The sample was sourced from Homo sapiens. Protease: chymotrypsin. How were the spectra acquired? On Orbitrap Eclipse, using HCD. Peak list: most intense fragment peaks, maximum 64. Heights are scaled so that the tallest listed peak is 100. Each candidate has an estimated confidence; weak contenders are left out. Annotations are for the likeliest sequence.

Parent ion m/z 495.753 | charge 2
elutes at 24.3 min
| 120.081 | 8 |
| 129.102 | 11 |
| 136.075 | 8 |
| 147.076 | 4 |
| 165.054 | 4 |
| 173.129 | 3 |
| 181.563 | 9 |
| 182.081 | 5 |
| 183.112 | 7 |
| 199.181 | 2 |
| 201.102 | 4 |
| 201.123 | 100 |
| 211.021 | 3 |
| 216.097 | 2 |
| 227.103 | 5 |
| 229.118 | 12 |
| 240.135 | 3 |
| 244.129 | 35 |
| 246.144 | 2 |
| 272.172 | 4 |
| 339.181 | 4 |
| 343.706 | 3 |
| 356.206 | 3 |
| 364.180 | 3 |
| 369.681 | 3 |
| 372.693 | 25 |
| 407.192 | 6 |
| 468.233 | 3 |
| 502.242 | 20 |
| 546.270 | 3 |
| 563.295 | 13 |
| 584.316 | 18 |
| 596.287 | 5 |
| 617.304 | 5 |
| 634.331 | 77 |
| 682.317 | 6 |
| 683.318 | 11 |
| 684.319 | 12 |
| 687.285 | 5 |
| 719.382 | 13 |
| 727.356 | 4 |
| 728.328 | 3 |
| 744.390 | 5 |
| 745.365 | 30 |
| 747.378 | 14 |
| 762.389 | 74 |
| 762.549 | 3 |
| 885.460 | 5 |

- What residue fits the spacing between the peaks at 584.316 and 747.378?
  A difference of 163.062 is observed; it matches tyrosine (Y), residue mass 163.063.

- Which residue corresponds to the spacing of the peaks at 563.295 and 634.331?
  It works out to 71.036, which fits alanine (A) (residue mass 71.037).

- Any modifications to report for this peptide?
  None.

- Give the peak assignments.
  136.075 is imm. Y, 147.076 is y(1), 201.123 is a(2), 227.103 is y(2)-NH3, 229.118 is b(2), 244.129 is y(2), 356.206 is int QAR, 407.192 is y(3), 546.270 is y(4)-NH3, 563.295 is y(4), 584.316 is b(5), 617.304 is y(5)-NH3, 634.331 is y(5), 719.382 is a(6), 745.365 is y(6)-NH3, 747.378 is b(6), 762.389 is y(6)

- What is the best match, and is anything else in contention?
  1. DLQARYPQ	99%

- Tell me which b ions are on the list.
  b2, b5 and b6.